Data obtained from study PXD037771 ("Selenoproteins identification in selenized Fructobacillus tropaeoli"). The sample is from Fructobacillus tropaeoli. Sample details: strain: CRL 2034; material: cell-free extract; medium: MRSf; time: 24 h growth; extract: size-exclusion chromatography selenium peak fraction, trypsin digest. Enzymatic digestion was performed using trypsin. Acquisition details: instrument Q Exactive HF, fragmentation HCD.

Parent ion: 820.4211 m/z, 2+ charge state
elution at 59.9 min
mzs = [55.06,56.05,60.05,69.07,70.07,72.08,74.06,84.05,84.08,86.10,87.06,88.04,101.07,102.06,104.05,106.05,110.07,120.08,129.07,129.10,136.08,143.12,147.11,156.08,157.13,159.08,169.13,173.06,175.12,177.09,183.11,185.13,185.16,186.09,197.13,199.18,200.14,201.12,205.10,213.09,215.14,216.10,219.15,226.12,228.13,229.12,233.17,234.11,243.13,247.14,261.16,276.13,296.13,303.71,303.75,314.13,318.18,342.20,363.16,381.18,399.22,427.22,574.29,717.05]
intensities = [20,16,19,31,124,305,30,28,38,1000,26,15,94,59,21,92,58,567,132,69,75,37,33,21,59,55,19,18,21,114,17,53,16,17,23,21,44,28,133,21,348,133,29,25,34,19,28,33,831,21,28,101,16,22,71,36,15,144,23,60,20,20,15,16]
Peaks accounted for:
60.05 imm. S
70.07 imm. P
72.08 imm. V
74.06 imm. T
84.05 imm. E-H2O
86.10 imm. L/I
88.04 y1-H2O
101.07 GA-CO internal
102.06 imm. E
106.05 y1
120.08 imm. F
129.07 GA internal
159.08 y2-H2O
177.09 y2
201.12 EV-CO internal
205.10 FG internal
213.09 PD internal
215.14 a2
216.10 y3-H2O
219.15 VF-CO internal
229.12 EV internal
233.17 LF-CO internal
234.11 y3
243.13 b2
247.14 VF internal
261.16 LF internal
276.13 FGA internal
296.13 PDT-H2O internal
314.13 PDT internal
318.18 LFG internal
342.20 b3
363.16 y4-H2O
381.18 y4
427.22 PDTL internal
574.29 PDTLF internal
Rank 1: IEVFSTRPDTLFGAS
Match probability: 40%